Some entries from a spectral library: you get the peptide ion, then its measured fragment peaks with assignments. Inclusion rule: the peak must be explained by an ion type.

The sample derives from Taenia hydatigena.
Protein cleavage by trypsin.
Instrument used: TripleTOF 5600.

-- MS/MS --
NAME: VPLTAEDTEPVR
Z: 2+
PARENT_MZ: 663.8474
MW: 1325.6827
# mz, norm. int., annotation
169.13, 27, a2
175.12, 19, y1
197.13, 28, b2
354.21, 23, y3-NH3
371.24, 39, y3
601.33, 41, y5
605.30, 25, y11-H2O++
614.32, 72, y11++
654.85, 27, parent-H2O++
716.36, 50, y6
845.40, 39, y7
916.43, 52, y8
938.43, 17, b9-H2O
999.46, 14, y9-H2O
1017.49, 100, y9
1130.56, 80, y10
1227.62, 17, y11
Match probability: 99%

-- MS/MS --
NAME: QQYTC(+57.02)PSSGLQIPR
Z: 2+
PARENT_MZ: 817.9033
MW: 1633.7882
# mz, norm. int., annotation
136.08, 8, Y immonium
175.12, 4, y1
239.11, 13, b2-H2O
240.10, 9, b2-NH3
255.15, 5, y2-NH3
257.12, 6, b2
272.17, 17, y2
385.26, 5, y3
402.18, 5, b3-H2O
403.16, 9, b3-NH3
420.19, 7, b3
477.77, 3, y9++
503.23, 3, b4-H2O
504.21, 11, b4-NH3
513.31, 3, y4
683.42, 7, y6
770.44, 6, y7
857.47, 7, y8
954.54, 100, y9
1114.56, 3, y10
1215.62, 13, y11
1378.70, 8, y12
Match probability: 99%

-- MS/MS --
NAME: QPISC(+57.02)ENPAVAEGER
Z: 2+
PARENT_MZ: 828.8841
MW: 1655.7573
# mz, norm. int., annotation
175.12, 16, y1
208.11, 40, b2-H2O
304.16, 10, y2
322.17, 18, b3-NH3
339.21, 18, b3
361.18, 59, y3
408.22, 12, b4-H2O
426.24, 13, b4
490.22, 35, y4
561.27, 100, y5
569.24, 9, b5-NH3
1054.47, 9, y10-NH3
1071.51, 46, y10
1079.48, 10, b10-NH3
1150.52, 10, b11-NH3
1231.55, 13, y11
1318.58, 64, y12
Match probability: 99%